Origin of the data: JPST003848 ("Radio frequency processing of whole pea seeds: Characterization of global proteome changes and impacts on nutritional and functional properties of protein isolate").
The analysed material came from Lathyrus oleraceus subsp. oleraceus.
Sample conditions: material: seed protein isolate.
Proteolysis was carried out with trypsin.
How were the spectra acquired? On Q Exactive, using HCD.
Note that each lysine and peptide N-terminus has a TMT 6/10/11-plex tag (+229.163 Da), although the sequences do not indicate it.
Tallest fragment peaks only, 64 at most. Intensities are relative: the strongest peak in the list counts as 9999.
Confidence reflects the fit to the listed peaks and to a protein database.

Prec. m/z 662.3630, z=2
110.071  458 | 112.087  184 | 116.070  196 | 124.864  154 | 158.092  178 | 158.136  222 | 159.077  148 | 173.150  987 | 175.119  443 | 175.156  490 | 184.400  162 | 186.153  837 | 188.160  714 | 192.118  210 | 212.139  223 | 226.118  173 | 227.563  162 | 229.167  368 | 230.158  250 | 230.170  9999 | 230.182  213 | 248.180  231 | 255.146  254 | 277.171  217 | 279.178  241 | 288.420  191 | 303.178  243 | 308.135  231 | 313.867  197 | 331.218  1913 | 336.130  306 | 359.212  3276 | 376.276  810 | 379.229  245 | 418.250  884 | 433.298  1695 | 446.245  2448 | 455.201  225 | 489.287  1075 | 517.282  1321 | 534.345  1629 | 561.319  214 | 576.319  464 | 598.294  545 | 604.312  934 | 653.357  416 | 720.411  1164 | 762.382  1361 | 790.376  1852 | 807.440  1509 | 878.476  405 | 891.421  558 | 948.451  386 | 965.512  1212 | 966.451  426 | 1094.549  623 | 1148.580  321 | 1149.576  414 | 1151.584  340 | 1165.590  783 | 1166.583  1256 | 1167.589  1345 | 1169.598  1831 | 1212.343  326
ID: ESASGETGK, secure, 99%
Calculated mass: 1322.7084 Da
Precursor error: +2.3 ppm
Explained intensity: 67%
Backbone bonds with an ion: 7 of 8
Taxon: Pisum sativum
Precursor neutral mass: 1322.711 Da
Order not shown by the fragments: G5-E6
Fragment annotation:
159.077	int. SA
230.170	cleaved tag
331.218	a1
359.212	b1
376.276	y1
418.250	a2
433.298	y2
446.245	b2
489.287	a3
517.282	b3
534.345	y3
576.319	a4
604.312	b4
653.357	prec-H2O++
720.411	y5
762.382	a6
790.376	b6
807.440	y6
878.476	y7
891.421	b7
948.451	b8
965.512	y8